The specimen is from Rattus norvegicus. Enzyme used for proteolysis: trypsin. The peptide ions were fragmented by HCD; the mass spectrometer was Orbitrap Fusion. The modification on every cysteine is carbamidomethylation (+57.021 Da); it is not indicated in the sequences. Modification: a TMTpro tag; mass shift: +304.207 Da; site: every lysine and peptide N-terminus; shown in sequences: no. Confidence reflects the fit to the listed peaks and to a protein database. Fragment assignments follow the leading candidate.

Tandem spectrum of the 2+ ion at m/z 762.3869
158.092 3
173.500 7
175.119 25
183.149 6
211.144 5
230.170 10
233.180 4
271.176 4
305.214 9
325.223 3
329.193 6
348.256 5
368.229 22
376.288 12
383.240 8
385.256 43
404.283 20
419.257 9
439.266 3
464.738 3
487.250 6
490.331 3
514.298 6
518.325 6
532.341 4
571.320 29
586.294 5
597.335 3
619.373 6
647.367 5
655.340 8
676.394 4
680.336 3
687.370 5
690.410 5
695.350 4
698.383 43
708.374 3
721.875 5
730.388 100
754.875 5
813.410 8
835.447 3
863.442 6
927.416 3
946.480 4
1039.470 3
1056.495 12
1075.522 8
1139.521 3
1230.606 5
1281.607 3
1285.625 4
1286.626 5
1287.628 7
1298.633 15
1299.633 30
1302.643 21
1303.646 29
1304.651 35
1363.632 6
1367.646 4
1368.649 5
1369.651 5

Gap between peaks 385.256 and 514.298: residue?
The gap is 129.042, which matches glutamate (E), residue mass 129.043.

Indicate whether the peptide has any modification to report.
Yes. What should be reported: oxidation on M6.

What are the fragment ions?
y1 +R 175.119; y3 +PL 385.256; y4 +E 514.298; b1 +V 404.283; b2 +N 518.325; b3 +E 647.367; b5 +DT 863.442; b7 +M[Oxidation]E 1139.521; y1-NH3 158.092; y2-NH3 271.176; y3-NH3 368.229; y5-CH4SO 597.335; y6-CH4SO 698.383; y7-CH4SO 813.410; y9-CH4SO 1056.495; b6-CH4SO 946.480; b7-CH4SO 1075.522; a1 376.288; a2 490.331; a3 619.373; a5 835.447; precursor-CH4SO^2 730.388; cleaved tag 305.214

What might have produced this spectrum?
VNEDTM[Oxidation]EPLR [secure, 99%]

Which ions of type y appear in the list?
y1, y3 and y4.